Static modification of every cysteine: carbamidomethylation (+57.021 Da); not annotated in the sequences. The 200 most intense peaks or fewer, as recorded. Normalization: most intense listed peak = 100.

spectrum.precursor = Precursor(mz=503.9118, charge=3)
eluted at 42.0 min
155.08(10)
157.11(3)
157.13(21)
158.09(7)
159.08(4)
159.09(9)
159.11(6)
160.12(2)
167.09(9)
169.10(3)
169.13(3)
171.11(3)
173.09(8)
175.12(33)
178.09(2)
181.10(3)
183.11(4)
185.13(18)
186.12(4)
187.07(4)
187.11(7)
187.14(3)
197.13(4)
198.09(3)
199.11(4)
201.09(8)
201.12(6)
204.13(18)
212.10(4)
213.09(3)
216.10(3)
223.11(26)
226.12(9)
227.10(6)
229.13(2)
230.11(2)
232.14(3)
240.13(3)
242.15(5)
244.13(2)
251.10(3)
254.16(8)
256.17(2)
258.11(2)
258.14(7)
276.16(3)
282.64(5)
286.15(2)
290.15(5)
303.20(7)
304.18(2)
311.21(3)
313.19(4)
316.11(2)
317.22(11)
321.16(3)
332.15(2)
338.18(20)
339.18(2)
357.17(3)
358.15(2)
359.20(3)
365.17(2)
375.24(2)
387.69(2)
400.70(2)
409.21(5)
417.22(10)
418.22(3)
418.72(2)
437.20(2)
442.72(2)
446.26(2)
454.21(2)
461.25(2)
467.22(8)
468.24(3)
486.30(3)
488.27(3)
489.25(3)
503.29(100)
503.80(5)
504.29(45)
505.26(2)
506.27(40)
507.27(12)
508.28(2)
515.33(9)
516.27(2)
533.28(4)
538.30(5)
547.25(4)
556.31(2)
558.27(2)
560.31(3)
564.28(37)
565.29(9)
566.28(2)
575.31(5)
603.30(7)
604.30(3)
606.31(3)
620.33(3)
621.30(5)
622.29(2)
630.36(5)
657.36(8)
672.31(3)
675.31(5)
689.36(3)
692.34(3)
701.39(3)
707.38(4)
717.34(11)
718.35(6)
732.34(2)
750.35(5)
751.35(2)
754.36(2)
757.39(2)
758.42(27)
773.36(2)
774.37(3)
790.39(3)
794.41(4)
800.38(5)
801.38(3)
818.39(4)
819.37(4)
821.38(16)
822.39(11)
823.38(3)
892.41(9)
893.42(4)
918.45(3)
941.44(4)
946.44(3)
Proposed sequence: RPYWNTQPEYR
Confidence in the match: secure
Formula: C69H96N20O19 | Error: -1.6 ppm | Intensity explained: 24% | Bonds covered: 9 of 10 | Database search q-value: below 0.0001 | Protein match: Protocatechuate (Dihdydroxy benzoate) 3,4-dioxygenase, beta subunit (pcaH, Q1LG45) | Residues: 13-23 | Precursor neutral mass: 1508.714 Da
Marked peaks:
157.11  y1-H2O
158.09  y1-NH3
159.09  immonium W
175.12  y1
254.16  b2
282.64  y4^2
321.16  y2-NH3
338.18  y2
339.18  y2+i
365.17  y8^3
400.70  b6-H2O^2
417.22  b3
418.22  b3+i
454.21  y7^2
467.22  y3
547.25  y8^2
564.28  y4
565.29  y4+i
575.31  a4
603.30  b4
604.30  b4+i
675.31  y5-NH3
692.34  y5
717.34  b5
790.39  a6
800.38  b6-H2O
801.38  b6-H2O+i
818.39  b6
946.44  b7
Probable second peptide in the scan: SYGADGLAVR (2+), giving b2 251.10, y5 515.33, y6 630.36, y7 701.39, y8 758.42

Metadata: Species of origin: Cupriavidus metallidurans CH34. Conditions of this sample: medium: Tris-buffered mineral salt medium with sodium gluconate. The protease here was trypsin. Instrument and fragmentation method: Orbitrap Exploris 480, HCD.